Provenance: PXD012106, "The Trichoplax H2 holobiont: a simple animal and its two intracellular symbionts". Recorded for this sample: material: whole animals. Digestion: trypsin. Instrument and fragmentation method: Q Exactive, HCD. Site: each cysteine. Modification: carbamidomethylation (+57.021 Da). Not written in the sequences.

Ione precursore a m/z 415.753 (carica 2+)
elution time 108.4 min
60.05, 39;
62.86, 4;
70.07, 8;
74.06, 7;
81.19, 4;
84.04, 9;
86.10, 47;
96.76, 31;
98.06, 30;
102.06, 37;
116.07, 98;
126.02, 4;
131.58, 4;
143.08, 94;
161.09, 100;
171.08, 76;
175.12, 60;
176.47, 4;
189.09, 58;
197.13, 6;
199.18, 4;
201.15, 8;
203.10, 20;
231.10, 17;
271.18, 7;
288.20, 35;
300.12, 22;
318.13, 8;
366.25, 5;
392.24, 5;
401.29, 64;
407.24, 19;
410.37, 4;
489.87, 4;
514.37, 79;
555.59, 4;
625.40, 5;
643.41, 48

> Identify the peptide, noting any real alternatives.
{"AARMLIR": 0.90}

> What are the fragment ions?
86.10: immonium L/I, 143.08: b2, 175.12: y1, 271.18: y2-NH3, 288.20: y2, 401.29: y3, 407.24: precursor-NH3 2+

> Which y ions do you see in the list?
y1, y2 and y3.